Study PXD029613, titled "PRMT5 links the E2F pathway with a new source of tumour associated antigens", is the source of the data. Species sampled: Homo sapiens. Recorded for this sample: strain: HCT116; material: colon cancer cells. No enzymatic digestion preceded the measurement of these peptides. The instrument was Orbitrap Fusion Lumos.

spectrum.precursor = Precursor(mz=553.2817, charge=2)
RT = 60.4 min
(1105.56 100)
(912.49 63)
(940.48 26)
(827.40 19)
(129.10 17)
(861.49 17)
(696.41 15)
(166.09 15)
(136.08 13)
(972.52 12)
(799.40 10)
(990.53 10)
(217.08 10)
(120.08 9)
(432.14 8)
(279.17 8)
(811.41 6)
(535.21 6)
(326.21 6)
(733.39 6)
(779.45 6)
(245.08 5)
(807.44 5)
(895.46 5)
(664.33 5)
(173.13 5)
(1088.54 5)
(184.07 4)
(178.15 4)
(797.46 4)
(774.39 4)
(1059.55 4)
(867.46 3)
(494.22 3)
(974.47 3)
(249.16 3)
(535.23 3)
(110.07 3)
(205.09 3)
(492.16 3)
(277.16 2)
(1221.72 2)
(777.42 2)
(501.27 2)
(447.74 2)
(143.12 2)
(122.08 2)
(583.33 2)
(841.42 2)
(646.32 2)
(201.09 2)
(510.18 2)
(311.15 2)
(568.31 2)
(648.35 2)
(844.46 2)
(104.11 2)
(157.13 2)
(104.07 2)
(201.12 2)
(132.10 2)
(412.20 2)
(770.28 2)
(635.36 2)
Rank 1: DEKKYYLF, 99%
Molecular formula: C54H76N10O15
Calculated monoisotopic mass: 1104.5492 Da
Intensity explained: 67%
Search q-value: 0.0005
From protein: Nuclear inhibitor of protein phosphatase 1 (PPP1R8, Q12972)
Residues: 44-51
Organism: Homo sapiens
Measured neutral mass: 1104.549 Da
Order not fixed by the main ion series: none
Fragment ions: F immonium 120.08, Y immonium 136.08, y1 166.09, a2 217.08, b2 245.08, y2 279.17, b4 501.27, internal-KYYL 568.31, internal-KKYY 583.33, b5-H2O 646.32, b5 664.33, y5 733.39, a6 799.40, b6 827.40, y6-NH3 844.46, y6 861.49, a7 912.49, b7 940.48, y7-H2O 972.52, y7 990.53, precursor 1105.56